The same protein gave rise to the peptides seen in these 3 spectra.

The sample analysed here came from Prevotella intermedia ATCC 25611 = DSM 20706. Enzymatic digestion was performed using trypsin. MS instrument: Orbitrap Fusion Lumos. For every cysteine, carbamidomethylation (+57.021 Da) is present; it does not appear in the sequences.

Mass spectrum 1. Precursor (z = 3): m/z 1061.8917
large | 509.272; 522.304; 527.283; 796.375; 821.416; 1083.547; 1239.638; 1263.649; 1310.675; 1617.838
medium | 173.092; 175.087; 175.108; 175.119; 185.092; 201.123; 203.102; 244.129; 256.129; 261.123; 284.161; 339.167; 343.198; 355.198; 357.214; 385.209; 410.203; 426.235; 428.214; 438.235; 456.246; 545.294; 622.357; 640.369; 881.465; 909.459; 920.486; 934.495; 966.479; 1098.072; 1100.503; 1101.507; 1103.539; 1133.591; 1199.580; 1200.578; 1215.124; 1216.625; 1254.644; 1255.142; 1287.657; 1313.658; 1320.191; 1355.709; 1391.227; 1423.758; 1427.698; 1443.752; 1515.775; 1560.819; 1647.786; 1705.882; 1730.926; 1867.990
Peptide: TTVTAALPYANGGVHIGHLAGVYVPSDIYAR [very strong, 99%]
Fragment assignments: int TA at 173.092; a2 at 175.108; y1 at 175.119; b2-H2O at 185.092; int TV at 201.123; b2 at 203.102; int TAA at 244.129; int PY at 261.123; b3-H2O at 284.161; int VTAA at 343.198; int TAAL at 357.214; b4-H2O at 385.209; b5-H2O at 456.246; y4 at 522.304; b6-H2O at 527.283; b6 at 545.294; b7-H2O at 640.369; y7 at 821.416; y8 at 920.486; y17++ at 934.495; y9 at 1083.547; y21++ at 1098.072; y22++ at 1133.591; y23++ at 1215.124; y11 at 1239.638; y24-H2O++ at 1254.644; y24-NH3++ at 1255.142; y24++ at 1263.649; y12 at 1310.675; y25++ at 1320.191; y26++ at 1355.709; y27++ at 1391.227; y13 at 1423.758; y14 at 1560.819; y15 at 1617.838; y16 at 1730.926; y17 at 1867.990

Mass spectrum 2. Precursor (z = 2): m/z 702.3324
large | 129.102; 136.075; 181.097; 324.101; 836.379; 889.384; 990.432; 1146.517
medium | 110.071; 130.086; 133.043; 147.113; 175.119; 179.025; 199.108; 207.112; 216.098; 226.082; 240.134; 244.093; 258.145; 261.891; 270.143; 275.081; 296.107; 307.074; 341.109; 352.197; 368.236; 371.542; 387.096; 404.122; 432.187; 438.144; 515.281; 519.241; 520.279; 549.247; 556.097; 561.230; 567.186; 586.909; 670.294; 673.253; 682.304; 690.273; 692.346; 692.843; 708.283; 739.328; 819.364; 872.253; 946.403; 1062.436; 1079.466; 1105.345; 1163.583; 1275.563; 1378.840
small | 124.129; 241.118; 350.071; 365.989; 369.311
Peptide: KEGVTPQDVCDR [very strong, 99%]
Fragment assignments: immonium C(cam) at 133.043; y1 at 175.119; b2-H2O at 240.134; b2-NH3 at 241.118; b2 at 258.145; b5 at 515.281; y4 at 549.247; y7 at 889.384; y8 at 990.432; y10 at 1146.517; y11 at 1275.563
Likely also present: YCNEPGYNEEK, 2+, precursor 701.78. Ions: y1 at 147.113; b2 at 324.101; b3 at 438.144; y4 at 519.241; b4 at 567.186; y5 at 682.304; y6 at 739.328; y7 at 836.379; y9 at 1079.466

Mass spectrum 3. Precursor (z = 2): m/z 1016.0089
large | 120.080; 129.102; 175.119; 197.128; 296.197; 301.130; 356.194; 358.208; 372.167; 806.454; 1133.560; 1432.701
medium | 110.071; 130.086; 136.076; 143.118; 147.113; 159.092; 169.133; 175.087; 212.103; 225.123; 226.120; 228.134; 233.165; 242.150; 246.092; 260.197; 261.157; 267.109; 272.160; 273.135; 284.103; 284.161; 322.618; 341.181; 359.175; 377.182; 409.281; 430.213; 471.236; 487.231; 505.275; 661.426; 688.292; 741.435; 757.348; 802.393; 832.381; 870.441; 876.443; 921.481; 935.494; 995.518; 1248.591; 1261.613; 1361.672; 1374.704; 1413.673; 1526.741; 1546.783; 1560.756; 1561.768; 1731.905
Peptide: NWAVWLHEYLVDFPNK [very strong, 99%]
Fragment assignments: immonium H at 110.071; immonium F at 120.080; y1-H2O at 129.102; y1-NH3 at 130.086; immonium Y at 136.076; y1 at 147.113; immonium W at 159.092; y2 at 261.157; a2 at 273.135; b2-NH3 at 284.103; b2 at 301.130; y3-NH3 at 341.181; y3 at 358.208; b3 at 372.167; b4 at 471.236; y4 at 505.275; y8 at 995.518; y10 at 1261.613; y11 at 1374.704; b12 at 1526.741

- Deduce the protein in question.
  Methionine--tRNA ligase (metG, A0A2M8TIC0).

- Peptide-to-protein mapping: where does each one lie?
  TTVTAALPYANGGVHIGHLAGVYVPSDIYAR (9-39), KEGVTPQDVCDR (67-78), NWAVWLHEYLVDFPNK (345-360).

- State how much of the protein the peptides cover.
  The covered part amounts to 59 of 687 residues (9%).